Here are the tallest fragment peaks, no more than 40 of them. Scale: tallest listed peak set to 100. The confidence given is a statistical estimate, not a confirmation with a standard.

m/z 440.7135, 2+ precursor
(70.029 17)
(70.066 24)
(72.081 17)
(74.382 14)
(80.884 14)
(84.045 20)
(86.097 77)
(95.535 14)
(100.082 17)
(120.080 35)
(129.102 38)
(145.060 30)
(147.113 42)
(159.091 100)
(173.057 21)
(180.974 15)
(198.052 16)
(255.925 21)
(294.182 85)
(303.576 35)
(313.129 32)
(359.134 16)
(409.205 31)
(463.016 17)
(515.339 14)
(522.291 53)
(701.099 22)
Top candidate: DGWLDFK
Probability: 99%
Modified residues: none
Calculated monoisotopic mass: 879.4127 Da
Error: -0.3 ppm
Cleavages seen: 5 of 6
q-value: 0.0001
Neutral mass: 879.412 Da
Peak identities: [(159.09, "imm. W"), (294.18, "y2+"), (86.10, "imm. L/I"), (522.29, "y4+"), (147.11, "y1+"), (129.10, "y1-H2O+"), (120.08, "imm. F"), (409.21, "y3+"), (145.06, "a2+"), (173.06, "b2+"), (359.13, "b3+")]

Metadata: Species: Bos taurus. The protein sample was treated with trypsin for digestion. MS used: Q Exactive HF.